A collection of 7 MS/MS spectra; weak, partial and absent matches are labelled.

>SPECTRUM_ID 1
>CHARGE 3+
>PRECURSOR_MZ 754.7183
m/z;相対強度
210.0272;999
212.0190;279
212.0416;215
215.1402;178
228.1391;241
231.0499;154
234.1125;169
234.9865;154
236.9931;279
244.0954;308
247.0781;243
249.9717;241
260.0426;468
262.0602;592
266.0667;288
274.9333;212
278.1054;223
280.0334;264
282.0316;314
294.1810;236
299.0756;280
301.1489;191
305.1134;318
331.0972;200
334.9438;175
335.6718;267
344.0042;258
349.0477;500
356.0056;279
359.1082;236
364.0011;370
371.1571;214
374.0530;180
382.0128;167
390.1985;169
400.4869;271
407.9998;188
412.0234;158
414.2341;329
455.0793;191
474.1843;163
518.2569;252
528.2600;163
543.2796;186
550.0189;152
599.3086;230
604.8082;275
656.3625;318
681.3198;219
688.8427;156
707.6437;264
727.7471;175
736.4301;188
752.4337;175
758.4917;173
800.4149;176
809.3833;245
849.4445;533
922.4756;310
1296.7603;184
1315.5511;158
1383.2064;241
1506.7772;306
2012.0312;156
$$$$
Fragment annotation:
mz,ion
215.1402,a2
390.1985,y3
518.2569,y4
543.2796,b5
656.3625,b6
681.3198,y5
809.3833,y6
922.4756,y7
Peptide: ELNSVIIDLDDILQYQNEK, high, 90%
Mods: none | Elemental formula: C99H160N24O36 | Matched intensity: 11% | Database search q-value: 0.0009 | Species: Saccharomyces cerevisiae | Residues the ladder does not order: E1-V5, I7-I12, N17-K19

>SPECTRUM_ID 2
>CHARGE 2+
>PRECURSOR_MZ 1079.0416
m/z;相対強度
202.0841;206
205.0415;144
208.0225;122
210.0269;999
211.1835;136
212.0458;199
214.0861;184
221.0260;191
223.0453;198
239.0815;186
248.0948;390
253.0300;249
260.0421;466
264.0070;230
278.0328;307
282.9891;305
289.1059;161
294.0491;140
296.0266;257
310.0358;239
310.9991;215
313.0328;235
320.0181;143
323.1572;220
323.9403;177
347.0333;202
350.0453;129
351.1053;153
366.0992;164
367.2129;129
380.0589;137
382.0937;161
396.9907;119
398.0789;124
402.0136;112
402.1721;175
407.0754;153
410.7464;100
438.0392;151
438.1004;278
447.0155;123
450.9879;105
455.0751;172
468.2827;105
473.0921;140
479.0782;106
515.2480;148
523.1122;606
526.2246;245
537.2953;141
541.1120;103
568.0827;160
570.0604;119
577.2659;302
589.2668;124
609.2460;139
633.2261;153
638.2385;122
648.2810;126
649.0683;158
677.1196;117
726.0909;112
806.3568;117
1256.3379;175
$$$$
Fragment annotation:
mz,ion
526.2246,b5-NH3
577.2659,y5
Peptide: LGEENLPGLSISVAAEPMDSK, low, 60%

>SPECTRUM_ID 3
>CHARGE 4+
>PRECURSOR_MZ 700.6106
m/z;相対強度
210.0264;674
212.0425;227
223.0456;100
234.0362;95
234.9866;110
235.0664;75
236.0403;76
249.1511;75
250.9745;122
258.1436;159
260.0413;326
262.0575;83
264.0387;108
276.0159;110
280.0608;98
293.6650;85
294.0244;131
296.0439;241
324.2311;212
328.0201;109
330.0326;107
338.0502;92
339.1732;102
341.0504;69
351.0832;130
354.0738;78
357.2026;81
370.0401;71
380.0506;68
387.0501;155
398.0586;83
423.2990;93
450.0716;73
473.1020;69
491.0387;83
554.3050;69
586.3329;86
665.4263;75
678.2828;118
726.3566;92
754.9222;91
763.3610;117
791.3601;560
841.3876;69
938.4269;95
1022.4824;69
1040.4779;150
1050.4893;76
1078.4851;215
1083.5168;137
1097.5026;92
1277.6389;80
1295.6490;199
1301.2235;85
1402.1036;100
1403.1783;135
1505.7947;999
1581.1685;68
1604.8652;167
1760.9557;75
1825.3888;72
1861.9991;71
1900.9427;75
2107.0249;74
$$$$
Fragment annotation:
mz,ion
258.1436,internal TGV
324.2311,internal PIL
423.2990,internal VPIL
554.3050,y5
665.4263,internal PILVEL
678.2828,b6
726.3566,y7
763.3610,a7
791.3601,b7
841.3876,y8
938.4269,b8
1078.4851,b10-H2O
1083.5168,y10
1277.6389,y12-H2O
1295.6490,y12
1505.7947,y14
1604.8652,y15
1760.9557,y17
1861.9991,y18
Peptide: M(ox)SKGEELFTGVVPILVELDGDVNGHK, high, 90%
Mods: oxidation on M1 | Elemental formula: C123H199N31O41S | Matched intensity: 41% | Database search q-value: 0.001 | Species: Aequorea victoria | Residues the ladder does not order: M1-E6, G10-V11, P13-I14, L15-V16, E17-L18, G20-D21, V22-K26

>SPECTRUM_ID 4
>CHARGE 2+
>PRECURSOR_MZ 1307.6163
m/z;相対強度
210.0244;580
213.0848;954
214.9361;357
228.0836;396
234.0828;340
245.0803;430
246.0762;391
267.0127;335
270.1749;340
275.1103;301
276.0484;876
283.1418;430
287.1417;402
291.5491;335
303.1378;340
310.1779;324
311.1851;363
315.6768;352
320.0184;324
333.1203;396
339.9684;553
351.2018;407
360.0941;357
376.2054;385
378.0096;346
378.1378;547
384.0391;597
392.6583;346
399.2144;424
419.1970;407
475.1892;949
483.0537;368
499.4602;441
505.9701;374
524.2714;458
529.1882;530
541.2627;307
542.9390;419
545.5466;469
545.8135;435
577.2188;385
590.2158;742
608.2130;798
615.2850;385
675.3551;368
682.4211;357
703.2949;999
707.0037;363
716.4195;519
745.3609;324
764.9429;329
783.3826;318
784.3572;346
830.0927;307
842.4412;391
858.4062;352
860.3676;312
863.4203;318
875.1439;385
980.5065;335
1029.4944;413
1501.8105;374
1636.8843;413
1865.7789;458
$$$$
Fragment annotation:
mz,ion
213.0848,b2-H2O
310.1779,y2
475.1892,b4-H2O
524.2714,y4
590.2158,b5-H2O
608.2130,b5
703.2949,b6-H2O
Peptide: ETFDDLEEDPLTGSILDTVDVYK, low, 60%

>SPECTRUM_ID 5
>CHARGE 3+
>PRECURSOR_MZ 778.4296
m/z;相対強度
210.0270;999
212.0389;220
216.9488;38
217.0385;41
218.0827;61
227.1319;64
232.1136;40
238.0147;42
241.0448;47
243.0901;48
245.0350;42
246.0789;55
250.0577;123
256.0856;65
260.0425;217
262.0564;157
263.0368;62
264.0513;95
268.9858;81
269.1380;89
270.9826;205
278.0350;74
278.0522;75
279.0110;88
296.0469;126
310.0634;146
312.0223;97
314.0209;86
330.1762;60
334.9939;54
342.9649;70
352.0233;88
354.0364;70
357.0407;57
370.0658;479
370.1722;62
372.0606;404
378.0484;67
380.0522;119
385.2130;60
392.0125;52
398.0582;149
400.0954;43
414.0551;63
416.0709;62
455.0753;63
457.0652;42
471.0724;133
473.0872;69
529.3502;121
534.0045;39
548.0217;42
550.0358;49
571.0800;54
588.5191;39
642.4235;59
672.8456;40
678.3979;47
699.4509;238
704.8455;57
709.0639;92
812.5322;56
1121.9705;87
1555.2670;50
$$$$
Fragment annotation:
mz,ion
529.3502,y5
642.4235,y6
678.3979,b6
699.4509,y7
704.8455,b13^2
812.5322,y8
Peptide: SVHQILDGLNTDDLLGIVVVGR, high, 90%
Mods: none | Elemental formula: C102H173N29O33 | Matched intensity: 8% | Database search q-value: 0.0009 | Species: Saccharomyces cerevisiae | Residues the ladder does not order: S1-L6, D7-D13, V18-R22

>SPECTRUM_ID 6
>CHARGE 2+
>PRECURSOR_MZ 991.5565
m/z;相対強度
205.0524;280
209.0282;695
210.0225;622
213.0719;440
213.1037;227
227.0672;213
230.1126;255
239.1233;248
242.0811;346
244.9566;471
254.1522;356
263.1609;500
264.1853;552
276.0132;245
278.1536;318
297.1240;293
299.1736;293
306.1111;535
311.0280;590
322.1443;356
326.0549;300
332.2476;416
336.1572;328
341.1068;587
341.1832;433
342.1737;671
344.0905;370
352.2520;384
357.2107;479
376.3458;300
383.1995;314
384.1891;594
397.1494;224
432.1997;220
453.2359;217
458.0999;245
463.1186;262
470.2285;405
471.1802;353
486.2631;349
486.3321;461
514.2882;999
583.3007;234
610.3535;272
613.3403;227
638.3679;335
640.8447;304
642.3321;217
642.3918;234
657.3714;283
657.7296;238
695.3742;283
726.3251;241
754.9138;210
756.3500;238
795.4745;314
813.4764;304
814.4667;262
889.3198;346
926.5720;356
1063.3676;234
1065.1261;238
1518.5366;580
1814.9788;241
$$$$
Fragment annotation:
mz,ion
486.2631,b5
514.2882,y5
Peptide: GLLDSGITIEEVKIPGLDI, low, 60%

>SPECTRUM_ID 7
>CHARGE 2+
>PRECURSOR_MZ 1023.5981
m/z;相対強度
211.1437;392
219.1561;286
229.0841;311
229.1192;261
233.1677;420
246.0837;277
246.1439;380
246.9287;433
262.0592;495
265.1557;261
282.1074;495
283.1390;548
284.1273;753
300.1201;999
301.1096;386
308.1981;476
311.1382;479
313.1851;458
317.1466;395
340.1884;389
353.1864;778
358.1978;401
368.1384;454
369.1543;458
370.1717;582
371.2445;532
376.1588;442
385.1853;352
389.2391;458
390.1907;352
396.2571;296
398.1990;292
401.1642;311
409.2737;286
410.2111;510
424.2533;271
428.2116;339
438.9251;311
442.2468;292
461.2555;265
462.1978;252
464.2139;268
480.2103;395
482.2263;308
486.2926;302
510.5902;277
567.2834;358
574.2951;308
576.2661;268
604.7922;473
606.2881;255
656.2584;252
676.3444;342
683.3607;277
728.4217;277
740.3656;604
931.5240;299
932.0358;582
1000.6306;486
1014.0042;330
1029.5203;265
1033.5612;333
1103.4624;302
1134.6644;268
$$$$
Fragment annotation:
mz,ion
389.2391,y3
728.4217,y6
931.5240,y16^2
Peptide: AIPPLPQLDFLLPLEEIK, low, 60%

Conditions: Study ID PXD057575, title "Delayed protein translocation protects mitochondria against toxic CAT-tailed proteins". Sampled organism(s): Saccharomyces cerevisiae. The study screens yeast for factors in mitochondrial ribosome-associated quality control and asks how Pth2, an outer mitochondrial membrane peptidyl-tRNA hydrolase, affects aggregation of CAT-tailed mitochondrial proteins. Proteins were subjected to digestion with trypsin. Instrument of acquisition: impact II. Charge deconvolution was applied to those fragments whose charge was readable.